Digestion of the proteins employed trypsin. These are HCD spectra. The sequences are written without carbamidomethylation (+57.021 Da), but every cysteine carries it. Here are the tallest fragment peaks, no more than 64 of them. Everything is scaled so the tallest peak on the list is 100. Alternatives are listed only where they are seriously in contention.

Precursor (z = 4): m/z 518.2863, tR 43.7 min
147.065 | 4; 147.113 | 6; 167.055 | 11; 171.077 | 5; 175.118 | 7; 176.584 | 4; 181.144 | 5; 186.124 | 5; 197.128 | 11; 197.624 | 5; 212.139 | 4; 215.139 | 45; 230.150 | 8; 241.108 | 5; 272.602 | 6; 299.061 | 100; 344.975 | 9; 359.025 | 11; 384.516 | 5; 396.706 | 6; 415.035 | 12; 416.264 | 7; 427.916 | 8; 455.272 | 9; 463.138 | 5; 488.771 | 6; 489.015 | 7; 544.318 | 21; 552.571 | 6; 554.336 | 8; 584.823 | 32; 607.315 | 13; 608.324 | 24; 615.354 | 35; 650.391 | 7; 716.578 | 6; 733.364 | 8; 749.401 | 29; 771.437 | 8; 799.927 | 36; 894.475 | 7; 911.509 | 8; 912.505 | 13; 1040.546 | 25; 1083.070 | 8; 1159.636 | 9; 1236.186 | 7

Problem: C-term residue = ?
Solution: Lysine, written K.

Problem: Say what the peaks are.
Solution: {"147.113": "y1", "650.391": "y5", "911.509": "y7", "1040.546": "y8", "584.823": "y9++", "427.916": "y10+++", "749.401": "y12++", "799.927": "y13++", "230.150": "b2", "1159.636": "b10", "894.475": "y7-NH3", "212.139": "b2-H2O"}

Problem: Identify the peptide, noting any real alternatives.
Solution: TKELTSELKENFIRFSK
Certainty: 99%